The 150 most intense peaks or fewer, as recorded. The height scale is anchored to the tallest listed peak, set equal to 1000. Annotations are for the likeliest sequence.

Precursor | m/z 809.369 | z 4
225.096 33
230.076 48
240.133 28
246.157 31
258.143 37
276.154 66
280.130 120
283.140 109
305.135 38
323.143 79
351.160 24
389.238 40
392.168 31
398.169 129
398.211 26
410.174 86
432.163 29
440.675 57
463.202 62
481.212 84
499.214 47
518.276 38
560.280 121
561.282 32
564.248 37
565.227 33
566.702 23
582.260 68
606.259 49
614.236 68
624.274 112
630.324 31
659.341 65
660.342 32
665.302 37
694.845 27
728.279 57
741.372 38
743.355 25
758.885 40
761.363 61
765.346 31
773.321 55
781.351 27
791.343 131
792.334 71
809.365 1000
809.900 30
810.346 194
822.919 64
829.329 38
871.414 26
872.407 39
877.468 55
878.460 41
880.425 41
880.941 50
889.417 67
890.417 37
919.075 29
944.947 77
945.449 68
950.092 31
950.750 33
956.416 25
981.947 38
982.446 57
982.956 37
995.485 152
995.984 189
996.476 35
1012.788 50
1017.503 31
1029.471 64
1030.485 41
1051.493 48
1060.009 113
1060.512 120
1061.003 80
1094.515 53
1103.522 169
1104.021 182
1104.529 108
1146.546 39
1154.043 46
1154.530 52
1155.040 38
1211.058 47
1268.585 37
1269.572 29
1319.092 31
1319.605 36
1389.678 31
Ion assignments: 240.133 -> APA internal | 258.143 -> y2-H2O | 276.154 -> y2 | 280.130 -> b3-H2O | 283.140 -> PAN internal | 351.160 -> b4-H2O | 389.238 -> y3 | 499.214 -> PANDT internal | 518.276 -> y4 | 614.236 -> PANDTD internal | 630.324 -> y10++ | 694.845 -> y11++ | 743.355 -> y6-H2O | 758.885 -> y12++ | 761.363 -> y6 | 809.365 -> precursor++++ | 822.919 -> y13++ | 871.414 -> y7-H2O | 872.407 -> y7-NH3 | 880.425 -> y14++ | 889.417 -> y7 | 890.417 -> y7 isotope | 944.947 -> y15++ | 945.449 -> y15++ isotope | 995.485 -> y16++ | 995.984 -> y16++ isotope | 1017.503 -> y8 | 1051.493 -> y17-NH3++ | 1060.009 -> y17++ | 1060.512 -> y17++ isotope | 1094.515 -> y18-H2O++ | 1103.522 -> y18++ | 1104.021 -> y18++ isotope | 1104.529 -> y18++ 2nd isotope | 1146.546 -> y9 | 1154.043 -> y19++ | 1211.058 -> y20++ | 1268.585 -> y21++ | 1319.092 -> y22++
Sequence: EAPANDTDNTSETEDQKELEKQNEEIEK
How sure: almost certain, 99%
Mods: none
Formula: C130H208N36O60
Monoisotopic mass: 3233.4331 Da
Explained intensity: 55%
Bond coverage: 20 of 27
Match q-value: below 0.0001
Observed mass: 3233.447 Da
Order taken from the database: E1-D6, N23-E24, E27-K28

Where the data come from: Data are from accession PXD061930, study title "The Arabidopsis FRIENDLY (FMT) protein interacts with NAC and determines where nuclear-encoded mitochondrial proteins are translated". Sample source (organism): Arabidopsis thaliana. The sample: material: seedlings; time: 8 days growth, 6 h biotin labelling; medium: liquid medium; extract: streptavidin-purified biotinylated proteins, on-bead trypsin digest. The protease used was trypsin. Mass spectrometer used: Q Exactive Plus.